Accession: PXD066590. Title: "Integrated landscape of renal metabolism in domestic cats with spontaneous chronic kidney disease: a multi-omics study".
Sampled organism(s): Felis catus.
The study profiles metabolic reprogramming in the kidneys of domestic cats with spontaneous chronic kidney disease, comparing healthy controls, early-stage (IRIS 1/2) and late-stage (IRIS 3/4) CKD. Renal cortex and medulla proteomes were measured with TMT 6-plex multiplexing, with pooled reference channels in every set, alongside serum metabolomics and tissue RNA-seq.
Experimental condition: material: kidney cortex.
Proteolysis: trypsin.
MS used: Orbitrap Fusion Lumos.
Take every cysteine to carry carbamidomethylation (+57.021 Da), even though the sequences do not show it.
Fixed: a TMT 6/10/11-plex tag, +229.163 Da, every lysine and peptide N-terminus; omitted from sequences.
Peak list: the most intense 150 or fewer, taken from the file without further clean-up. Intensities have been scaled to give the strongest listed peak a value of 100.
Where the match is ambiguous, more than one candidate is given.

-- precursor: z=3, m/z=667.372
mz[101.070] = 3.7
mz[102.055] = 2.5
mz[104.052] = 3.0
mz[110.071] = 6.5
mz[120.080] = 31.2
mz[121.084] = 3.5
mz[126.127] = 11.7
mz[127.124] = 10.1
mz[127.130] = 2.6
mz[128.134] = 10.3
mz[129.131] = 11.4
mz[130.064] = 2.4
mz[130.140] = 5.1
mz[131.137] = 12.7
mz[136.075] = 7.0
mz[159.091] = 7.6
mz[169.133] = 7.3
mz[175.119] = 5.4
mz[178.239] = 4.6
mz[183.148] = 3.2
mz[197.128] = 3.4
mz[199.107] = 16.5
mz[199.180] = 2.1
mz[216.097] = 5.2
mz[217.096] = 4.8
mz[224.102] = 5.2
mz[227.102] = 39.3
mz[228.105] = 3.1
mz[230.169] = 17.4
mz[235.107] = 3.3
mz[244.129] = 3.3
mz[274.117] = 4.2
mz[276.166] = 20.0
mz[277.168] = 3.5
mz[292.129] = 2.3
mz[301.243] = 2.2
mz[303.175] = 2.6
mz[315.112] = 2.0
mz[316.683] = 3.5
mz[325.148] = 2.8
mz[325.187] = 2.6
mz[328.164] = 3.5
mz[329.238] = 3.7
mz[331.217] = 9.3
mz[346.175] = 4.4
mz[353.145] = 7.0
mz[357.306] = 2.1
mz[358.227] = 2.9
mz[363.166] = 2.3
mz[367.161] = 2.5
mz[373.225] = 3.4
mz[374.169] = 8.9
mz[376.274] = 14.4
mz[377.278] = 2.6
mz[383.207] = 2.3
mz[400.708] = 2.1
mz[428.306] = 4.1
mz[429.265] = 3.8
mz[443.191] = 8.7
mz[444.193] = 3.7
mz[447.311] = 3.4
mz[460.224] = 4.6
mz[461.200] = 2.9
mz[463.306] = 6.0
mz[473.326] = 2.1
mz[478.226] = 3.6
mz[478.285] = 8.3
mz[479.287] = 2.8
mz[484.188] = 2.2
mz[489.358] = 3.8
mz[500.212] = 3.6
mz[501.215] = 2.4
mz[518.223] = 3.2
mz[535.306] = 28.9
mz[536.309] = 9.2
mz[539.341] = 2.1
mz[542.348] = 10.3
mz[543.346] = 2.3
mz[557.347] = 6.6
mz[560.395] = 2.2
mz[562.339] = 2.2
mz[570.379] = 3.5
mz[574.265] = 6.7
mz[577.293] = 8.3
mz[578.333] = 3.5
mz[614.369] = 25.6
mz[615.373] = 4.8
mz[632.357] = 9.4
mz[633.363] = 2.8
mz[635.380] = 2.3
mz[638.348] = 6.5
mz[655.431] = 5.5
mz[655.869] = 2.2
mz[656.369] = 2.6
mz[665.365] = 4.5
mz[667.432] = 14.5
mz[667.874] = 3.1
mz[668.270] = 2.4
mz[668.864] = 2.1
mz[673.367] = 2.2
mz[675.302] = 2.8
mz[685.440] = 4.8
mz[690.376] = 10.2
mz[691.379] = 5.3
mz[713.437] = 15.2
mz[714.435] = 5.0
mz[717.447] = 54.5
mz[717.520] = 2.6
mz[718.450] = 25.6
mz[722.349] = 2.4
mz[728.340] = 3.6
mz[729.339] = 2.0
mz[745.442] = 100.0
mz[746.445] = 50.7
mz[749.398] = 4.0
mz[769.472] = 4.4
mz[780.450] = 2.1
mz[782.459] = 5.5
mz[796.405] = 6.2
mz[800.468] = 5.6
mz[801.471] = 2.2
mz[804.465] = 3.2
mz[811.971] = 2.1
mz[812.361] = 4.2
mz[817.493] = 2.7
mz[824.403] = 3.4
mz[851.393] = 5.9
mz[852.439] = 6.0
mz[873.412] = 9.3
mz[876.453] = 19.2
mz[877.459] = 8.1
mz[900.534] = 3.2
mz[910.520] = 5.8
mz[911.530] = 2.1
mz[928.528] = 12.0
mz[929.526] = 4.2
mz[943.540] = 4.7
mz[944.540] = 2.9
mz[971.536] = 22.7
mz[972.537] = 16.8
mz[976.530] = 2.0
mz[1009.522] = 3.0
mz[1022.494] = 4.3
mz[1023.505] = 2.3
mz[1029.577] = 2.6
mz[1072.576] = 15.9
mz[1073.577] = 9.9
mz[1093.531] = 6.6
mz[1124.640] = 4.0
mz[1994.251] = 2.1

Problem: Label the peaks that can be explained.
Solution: 175.119 [y1]; 276.166 [y2]; 478.226 [y4]; 577.293 [y5]; 690.376 [y6]; 876.453 [y7]; 1072.576 [y9]; 329.238 [b1]; 428.306 [b2]; 557.347 [b3]; 614.369 [b4]; 713.437 [b5]; 800.468 [b6]; 928.528 [b7]; 1124.640 [b9]; 374.169 [y3-NH3]; 461.200 [y4-NH3]; 539.341 [b3-H2O]; 782.459 [b6-H2O]; 910.520 [b7-H2O]; 301.243 [a1]; 685.440 [a5]; 900.534 [a7]; 244.129 [internal-GVS]; 325.187 [internal-QPV]; 383.207 [internal-PVW]; 101.070 [immonium Q]; 102.055 [immonium E]; 159.091 [immonium W]; 230.169 [intact tag]; 126.127 [tag reporter]; 127.124 [tag reporter]; 127.130 [tag reporter]; 128.134 [tag reporter]; 129.131 [tag reporter]; 130.140 [tag reporter]; 131.137 [tag reporter]; 277.168 [y2 13C]; 615.373 [b4 13C]; 691.379 [y6 13C]; 714.435 [b5 13C]; 801.471 [b6 13C]; 877.459 [y7 13C]; 911.530 [b7-H2O 13C]; 929.526 [b7 13C]; 1073.577 [y9 13C]

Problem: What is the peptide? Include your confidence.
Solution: VVEGVSQPVWLVSDTR [0.99]

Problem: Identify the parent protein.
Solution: Phosphomevalonate kinase (PMVK, A0ABI7YYI8), residues 112 to 127.

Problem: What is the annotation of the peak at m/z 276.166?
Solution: Ion: y2. m/z: 276.166. Corresponds to the last 2 residues (TR), charge 1+.

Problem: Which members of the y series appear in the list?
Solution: y1, y2, y4, y5, y6, y7 and y9.

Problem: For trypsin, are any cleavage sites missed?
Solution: There are none.